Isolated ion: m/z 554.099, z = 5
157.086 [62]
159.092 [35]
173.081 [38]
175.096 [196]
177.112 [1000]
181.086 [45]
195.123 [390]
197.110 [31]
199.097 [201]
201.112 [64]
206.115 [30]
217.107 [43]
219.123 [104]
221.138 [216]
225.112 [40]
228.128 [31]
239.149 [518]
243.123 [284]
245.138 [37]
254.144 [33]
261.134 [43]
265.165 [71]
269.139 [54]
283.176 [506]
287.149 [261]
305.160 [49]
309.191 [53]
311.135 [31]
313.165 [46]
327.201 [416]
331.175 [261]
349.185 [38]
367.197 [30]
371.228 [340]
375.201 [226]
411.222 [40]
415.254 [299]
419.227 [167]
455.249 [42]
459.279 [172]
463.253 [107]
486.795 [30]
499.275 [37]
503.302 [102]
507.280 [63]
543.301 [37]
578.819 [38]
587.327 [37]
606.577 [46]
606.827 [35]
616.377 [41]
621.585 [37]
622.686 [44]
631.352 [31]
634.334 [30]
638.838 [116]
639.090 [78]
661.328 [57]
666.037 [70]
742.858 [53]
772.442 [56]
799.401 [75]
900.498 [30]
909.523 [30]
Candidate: [Carbamidomethyl]-VQAVRAVGAFILYHDKENETAIHK (prob. 0.30)
Observed mass: 2765.459 Da
Ion assignments: 799.401 = y13 2+; 661.328 = y11 2+; 742.858 = y12 2+; 909.523 = b9

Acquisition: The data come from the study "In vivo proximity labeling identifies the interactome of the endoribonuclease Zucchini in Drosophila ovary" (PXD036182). The biological material was derived from Drosophila melanogaster. TurboID proximity labeling in Drosophila ovaries was used to map the proximal proteome of the piRNA biogenesis endoribonuclease Zucchini (Zuc). Biotinylated peptides from ovaries expressing Zuc-TurboID were compared with a control TurboID construct, here a nuclear export signal (NES) TurboID. Digestion: trypsin. These are HCD spectra acquired on Orbitrap Eclipse.